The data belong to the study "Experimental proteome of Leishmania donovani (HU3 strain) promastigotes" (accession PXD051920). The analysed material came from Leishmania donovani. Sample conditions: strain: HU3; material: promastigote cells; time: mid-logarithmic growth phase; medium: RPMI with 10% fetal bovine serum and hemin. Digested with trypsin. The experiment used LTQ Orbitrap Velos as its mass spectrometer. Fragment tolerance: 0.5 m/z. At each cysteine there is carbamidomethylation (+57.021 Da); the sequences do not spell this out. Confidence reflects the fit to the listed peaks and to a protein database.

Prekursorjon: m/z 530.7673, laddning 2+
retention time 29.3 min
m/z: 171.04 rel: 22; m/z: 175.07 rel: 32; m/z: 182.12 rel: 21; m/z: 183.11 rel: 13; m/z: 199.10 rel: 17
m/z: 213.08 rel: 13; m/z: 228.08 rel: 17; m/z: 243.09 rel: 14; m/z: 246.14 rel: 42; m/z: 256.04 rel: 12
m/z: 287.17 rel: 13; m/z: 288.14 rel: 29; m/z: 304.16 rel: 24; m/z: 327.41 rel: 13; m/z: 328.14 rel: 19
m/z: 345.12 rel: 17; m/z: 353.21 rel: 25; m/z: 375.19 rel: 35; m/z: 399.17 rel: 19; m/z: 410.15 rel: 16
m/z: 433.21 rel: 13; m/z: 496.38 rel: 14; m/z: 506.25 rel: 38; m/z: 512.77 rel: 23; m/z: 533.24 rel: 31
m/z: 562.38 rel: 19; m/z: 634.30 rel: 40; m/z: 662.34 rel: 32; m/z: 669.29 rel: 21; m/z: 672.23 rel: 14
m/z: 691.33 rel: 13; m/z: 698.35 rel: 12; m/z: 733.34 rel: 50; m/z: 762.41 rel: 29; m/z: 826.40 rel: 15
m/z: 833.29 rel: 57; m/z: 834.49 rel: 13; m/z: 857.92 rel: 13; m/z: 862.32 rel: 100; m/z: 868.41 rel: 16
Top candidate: QVAQQMAER
Estimated confidence: confident
Modifications: none | Elemental formula: C42H73N15O15S | Precursor mass error: +6.5 ppm | Backbone bonds with an ion: 7 of 8 | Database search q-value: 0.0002 | Neutral mass: 1059.520 Da | Order not fixed by the main ion series: Q1-V2
Labelled peaks: 175.07 is y1, 228.08 is b2, 287.17 is y2-NH3, 304.16 is y2, 375.19 is y3, 410.15 is b4-NH3, 506.25 is y4, 634.30 is y5, 669.29 is b6-NH3, 762.41 is y6, 833.29 is y7, 834.49 is y7 M+1, 868.41 is b8-H2O